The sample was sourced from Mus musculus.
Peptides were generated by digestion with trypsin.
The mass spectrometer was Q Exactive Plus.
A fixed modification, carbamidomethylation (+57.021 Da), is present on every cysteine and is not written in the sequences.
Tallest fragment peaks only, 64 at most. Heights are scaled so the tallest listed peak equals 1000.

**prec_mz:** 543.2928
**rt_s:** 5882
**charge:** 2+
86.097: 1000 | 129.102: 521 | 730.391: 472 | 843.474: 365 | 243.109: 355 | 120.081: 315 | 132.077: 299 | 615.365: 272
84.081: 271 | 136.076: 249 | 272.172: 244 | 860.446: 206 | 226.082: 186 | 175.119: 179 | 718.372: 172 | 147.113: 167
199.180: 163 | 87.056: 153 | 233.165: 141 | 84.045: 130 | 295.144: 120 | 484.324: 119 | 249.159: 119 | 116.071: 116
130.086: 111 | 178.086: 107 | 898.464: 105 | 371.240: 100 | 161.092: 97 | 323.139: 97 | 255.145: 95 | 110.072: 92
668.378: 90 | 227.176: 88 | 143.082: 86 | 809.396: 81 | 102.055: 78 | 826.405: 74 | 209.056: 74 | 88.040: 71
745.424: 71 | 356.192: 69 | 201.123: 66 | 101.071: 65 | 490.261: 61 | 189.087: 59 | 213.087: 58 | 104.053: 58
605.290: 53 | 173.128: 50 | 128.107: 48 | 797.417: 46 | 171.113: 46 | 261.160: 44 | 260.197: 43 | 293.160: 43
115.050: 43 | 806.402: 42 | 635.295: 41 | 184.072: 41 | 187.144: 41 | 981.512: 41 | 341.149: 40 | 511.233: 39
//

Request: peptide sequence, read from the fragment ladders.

The precursor ion (m/z 543.2928, charge 2+) has a neutral mass of 1084.571 Da.

Reading from the C-terminal end, the y series starts at water plus a proton (19.018):
y1 175.119: +156.101 = R
y2 272.172: +97.053 = P
y3 371.240: +99.068 = V
y4 484.324: +113.084 = L/I
y5 615.365: +131.041 = M
y6 730.391: +115.026 = D
y7 843.474: +113.083 = L/I
Whole peptide (MH+) minus the last y ion: 242.10 = a gap that could be N + Q

b ladder (N-terminus first), start = proton (1.007):
b2 243.109: +242.102 = a gap that could be N + Q
b3 356.192: +113.083 = L/I

Partial sequence: [gap 242.102]LDMLVPR. Mass does not tell L from I, so L stands for either.

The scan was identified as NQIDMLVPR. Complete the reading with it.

Gap 242.102 -> NQ (242.102)
Its calculated mass is 1084.570 Da, and the precursor gives 1084.571.

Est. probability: 0.99
Fragment matches: immonium L/I = 86.097 | y6+ = 730.391 | y7+ = 843.474 | b2+ = 243.109 | y5+ = 615.365 | y2+ = 272.172 | b2-NH3+ = 226.082 | y1+ = 175.119 | a1+ = 87.056 | immonium Q-NH3 = 84.045 | y4+ = 484.324 | y3+ = 371.240 | y2-NH3+ = 255.145 | immonium D = 88.040 | b3+ = 356.192 | immonium Q = 101.071 | immonium M = 104.053